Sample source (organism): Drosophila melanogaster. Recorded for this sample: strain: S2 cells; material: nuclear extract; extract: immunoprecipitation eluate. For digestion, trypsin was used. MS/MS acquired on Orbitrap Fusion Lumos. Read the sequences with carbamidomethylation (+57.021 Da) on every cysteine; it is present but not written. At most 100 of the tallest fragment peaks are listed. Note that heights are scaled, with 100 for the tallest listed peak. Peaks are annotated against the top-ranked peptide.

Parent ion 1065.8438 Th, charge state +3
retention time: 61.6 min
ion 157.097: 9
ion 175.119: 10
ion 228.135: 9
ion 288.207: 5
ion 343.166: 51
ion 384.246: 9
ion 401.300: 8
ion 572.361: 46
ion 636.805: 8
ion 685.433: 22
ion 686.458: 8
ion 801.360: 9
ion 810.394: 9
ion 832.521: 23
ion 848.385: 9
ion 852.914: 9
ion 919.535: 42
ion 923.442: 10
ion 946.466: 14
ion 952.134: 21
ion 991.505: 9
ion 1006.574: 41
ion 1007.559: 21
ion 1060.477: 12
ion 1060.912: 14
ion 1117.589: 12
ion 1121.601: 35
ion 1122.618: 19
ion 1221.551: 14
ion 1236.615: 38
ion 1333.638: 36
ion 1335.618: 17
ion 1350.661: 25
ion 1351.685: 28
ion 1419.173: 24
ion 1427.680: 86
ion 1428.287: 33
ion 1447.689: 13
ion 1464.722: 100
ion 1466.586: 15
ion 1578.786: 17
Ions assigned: {"175.119": "y1+ +R", "288.207": "y2+ +I", "572.361": "y5+ +GNI", "685.433": "y6+ +L", "832.521": "y7+ +F", "919.535": "y8+ +S", "1006.574": "y9+ +S", "1121.601": "y10+ +D", "1236.615": "y11+ +D", "1350.661": "y12+ +N", "1464.722": "y13+ +N", "157.097": "b2+ +VG", "228.135": "b3+ +A", "343.166": "b4+ +D", "848.385": "b9+", "1333.638": "b13+", "923.442": "b18++", "1447.689": "y13-NH3+", "801.360": "b16-NH3++"}
Putative peptide: VGADPSSAYDKEIGNNLNNDDSSFLGNIIR [firm, 99%]
Modified residues: none; Elemental formula: C135H211N39O51; Matched intensity: 57%; Backbone bonds with an ion: 16 of 29; From protein: LD12946p (MSBP, Q9VXM4); Taxon: Drosophila melanogaster; Order taken from the database: V1-G2, P5-Y9, D10-I13, G14-L17, G26-I28